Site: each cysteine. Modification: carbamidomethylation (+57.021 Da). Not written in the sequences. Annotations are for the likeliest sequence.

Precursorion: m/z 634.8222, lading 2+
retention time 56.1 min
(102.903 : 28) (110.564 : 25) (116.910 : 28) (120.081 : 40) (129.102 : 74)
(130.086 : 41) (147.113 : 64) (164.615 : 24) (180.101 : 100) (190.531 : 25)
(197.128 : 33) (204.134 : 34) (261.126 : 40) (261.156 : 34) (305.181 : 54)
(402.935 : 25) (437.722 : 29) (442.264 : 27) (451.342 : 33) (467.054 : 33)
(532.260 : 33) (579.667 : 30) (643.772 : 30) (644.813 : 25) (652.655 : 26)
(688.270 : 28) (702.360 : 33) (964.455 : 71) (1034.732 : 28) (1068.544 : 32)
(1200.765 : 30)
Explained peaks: 147.113 (y1 +K), 204.134 (y2 +G), 305.181 (y3 +T), 532.260 (b5), 702.360 (b7 +IG), 964.455 (b9 +FD), 129.102 (y1-H2O), 130.086 (y1-NH3), 120.081 (imm F)
Putative peptide: RGFGNIGFDTGK 90%
Modifications: none; Elemental formula: C56H85N17O17; Theoretical neutral mass: 1267.6309 Da; Explained intensity: 38%; Bond coverage: 5 of 11; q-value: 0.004; Source protein: Fibrinogen beta chain (fgb, A0A671UJ46); Protein's organism: Sparus aurata; Order taken from the database: R1-N5, I6-G7, F8-D9

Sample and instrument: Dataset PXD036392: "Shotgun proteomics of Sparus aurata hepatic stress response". Sample species: Sparus aurata. Sample conditions: material: liver; trial: overcrowding; time: 54 days. Proteins were digested with trypsin. For these measurements the instrument was Q Exactive.